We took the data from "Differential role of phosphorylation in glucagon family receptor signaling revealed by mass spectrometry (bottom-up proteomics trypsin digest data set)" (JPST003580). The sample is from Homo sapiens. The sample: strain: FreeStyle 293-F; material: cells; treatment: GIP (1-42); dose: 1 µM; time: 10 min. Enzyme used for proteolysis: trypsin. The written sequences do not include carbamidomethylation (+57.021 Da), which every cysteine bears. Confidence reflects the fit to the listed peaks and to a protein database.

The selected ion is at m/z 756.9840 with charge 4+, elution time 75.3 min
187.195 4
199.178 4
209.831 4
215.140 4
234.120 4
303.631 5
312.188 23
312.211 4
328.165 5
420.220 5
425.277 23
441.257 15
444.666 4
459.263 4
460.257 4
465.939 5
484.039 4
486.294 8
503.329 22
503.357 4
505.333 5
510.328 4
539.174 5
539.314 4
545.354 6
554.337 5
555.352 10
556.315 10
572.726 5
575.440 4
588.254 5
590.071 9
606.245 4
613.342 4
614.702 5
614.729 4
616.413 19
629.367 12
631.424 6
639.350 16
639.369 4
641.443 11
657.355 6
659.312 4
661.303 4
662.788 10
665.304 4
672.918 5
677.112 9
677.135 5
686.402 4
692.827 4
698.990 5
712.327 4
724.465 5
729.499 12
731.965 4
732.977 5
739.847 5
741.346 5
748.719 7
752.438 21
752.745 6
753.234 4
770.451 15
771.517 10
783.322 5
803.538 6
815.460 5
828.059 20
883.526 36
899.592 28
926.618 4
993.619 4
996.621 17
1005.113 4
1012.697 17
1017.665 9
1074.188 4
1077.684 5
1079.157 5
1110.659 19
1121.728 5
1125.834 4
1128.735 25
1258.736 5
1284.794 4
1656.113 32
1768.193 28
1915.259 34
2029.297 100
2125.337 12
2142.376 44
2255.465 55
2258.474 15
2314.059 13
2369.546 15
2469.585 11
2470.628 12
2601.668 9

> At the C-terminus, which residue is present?
It is arginine (R).

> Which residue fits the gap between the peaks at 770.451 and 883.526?
The peaks are 113.075 apart, matching leucine or isoleucine (L/I) with residue mass 113.084.

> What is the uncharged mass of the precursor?
The calculation (m/z − 1.00728) × 4 returns 3023.907 Da.

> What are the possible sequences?
TPILMTILINFLIFIRILGILLSKLR
Confidence in the match: 0.98

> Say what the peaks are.
503.33 = y4, 616.41 = y5, 729.50 = y6, 899.59 = y8, 1012.70 = y9, 641.44 = y11(2+), 771.52 = y13(2+), 828.06 = y14(2+), 1768.19 = y15, 590.07 = y15(3+), 1915.26 = y16, 2029.30 = y17, 677.11 = y17(3+), 2142.38 = y18, 2255.47 = y19, 2469.59 = y21, 312.19 = b3, 425.28 = b4, 556.32 = b5, 657.36 = b6, 770.45 = b7, 883.53 = b8, 996.62 = b9, 1110.66 = b10, 486.29 = y4-NH3, 2125.34 = y18-NH3, 639.35 = b6-H2O, 752.44 = b7-H2O, 629.37 = a6, 215.14 = internal-TI, 459.26 = internal-ILMT

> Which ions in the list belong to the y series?
y4, y5, y6, y8, y9, y11, y13, y14, y15, y16, y17, y18, y19 and y21.